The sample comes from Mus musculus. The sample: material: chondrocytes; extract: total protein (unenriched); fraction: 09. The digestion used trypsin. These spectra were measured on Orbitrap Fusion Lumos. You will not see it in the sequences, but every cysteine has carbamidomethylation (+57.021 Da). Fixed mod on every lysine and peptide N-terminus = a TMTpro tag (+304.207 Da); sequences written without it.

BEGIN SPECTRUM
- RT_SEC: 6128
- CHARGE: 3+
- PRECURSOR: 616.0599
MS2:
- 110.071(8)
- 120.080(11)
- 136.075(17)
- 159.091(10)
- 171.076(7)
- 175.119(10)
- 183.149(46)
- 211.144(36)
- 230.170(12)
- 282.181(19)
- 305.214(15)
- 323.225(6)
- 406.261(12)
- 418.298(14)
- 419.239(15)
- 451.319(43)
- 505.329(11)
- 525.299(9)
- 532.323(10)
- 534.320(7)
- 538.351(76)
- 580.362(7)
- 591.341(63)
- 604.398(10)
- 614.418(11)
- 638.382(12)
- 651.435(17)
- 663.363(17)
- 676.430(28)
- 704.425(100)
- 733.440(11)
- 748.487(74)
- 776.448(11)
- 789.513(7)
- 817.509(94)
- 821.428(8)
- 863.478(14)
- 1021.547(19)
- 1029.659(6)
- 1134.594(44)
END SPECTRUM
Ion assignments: 451.319 y1+ +K; 538.351 y2+ +S; 651.435 y3+ +I; 748.487 y4+ +P; 1029.659 y7+ +PLA; 406.261 b1+ +T; 534.320 b2+ +Q; 591.341 b3+ +G; 704.425 b4+ +I; 817.509 b5+ +I; 676.430 a4+; 789.513 a5+; 183.149 internal IP-CO; 211.144 internal IP; 282.181 internal PLA; 305.214 cleaved tag
Peptide call: TQGIIPLAPISK
Confidence: 99%
Calculated mass: 1845.1585 Da; Precursor mass error: -0.3 ppm; Intensity explained: 68%; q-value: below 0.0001; From protein: Integrator complex subunit 13 (IntS13, Q8QZV7); Location: 38-49; Observed mass: 1845.158 Da